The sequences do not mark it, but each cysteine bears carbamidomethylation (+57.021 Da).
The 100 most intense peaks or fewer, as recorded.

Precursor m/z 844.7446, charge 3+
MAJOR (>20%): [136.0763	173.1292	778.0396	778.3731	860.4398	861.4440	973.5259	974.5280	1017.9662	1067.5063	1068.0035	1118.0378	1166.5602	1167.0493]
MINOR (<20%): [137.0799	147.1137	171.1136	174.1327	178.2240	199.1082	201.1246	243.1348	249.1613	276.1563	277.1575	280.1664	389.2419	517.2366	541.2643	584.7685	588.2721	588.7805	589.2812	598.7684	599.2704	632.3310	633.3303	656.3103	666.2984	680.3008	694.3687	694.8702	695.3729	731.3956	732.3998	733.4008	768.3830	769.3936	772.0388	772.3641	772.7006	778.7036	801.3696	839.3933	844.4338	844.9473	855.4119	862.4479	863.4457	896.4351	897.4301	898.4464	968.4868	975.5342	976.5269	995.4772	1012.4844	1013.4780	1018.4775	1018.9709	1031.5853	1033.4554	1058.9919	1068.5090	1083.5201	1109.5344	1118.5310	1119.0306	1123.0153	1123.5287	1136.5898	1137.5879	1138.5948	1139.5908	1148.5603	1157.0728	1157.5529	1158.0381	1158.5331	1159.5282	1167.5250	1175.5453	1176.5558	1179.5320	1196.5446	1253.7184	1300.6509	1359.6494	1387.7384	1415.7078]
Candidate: SIPTVNENLENYYLEVNELEK, carrying a sodium ion in place of a proton (+21.982 Da) at an undetermined site (confidence 90%)
Protein's organism: Mus musculus
Peak labels:
m/z 136.0763: imm. Y
m/z 137.0799: imm. Y isotope
m/z 147.1137: y1
m/z 171.1136: PT-CO internal
m/z 173.1292: a2
m/z 174.1327: a2 isotope
m/z 199.1082: PT internal
m/z 201.1246: b2
m/z 243.1348: LE internal
m/z 249.1613: YL-CO internal
m/z 276.1563: y2
m/z 277.1575: YL internal
m/z 280.1664: b3-H2O
m/z 389.2419: y3
m/z 541.2643: PTVNE internal
m/z 632.3310: y5
m/z 633.3303: y5 isotope
m/z 731.3956: y6
m/z 732.3998: y6 isotope
m/z 733.4008: y6 2nd isotope
m/z 778.0396: y19+++
m/z 778.3731: y19+++ isotope
m/z 778.7036: y19+++ 2nd isotope
m/z 839.3933: y13++
m/z 855.4119: b8
m/z 860.4398: y7
m/z 861.4440: y7 isotope
m/z 862.4479: y7 2nd isotope
m/z 863.4457: y7 3rd isotope
m/z 896.4351: y14++
m/z 973.5259: y8
m/z 974.5280: y8 isotope
m/z 975.5342: y8 2nd isotope
m/z 1017.9662: y16++
m/z 1058.9919: y17-NH3++
m/z 1067.5063: y17++
m/z 1068.0035: y17++ isotope
m/z 1068.5090: y17++ 2nd isotope
m/z 1109.5344: y18-NH3++
m/z 1118.0378: y18++
m/z 1118.5310: y18++ isotope
m/z 1119.0306: y18++ 2nd isotope
m/z 1136.5898: y9
m/z 1137.5879: y9 isotope
m/z 1138.5948: y9 2nd isotope
m/z 1139.5908: y9 3rd isotope
m/z 1157.5529: y19-H2O++
m/z 1158.0381: y19-NH3++
m/z 1158.5331: y19-NH3++ isotope
m/z 1166.5602: y19++

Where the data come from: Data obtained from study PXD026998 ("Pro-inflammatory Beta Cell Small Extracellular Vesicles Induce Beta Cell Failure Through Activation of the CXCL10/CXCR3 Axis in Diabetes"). Species sampled: Mus musculus. The sample: strain: MIN6; material: small extracellular vesicles from beta cells; treatment: pro-inflammatory cytokines. Protease used: trypsin. These are HCD spectra acquired on Orbitrap Fusion Lumos.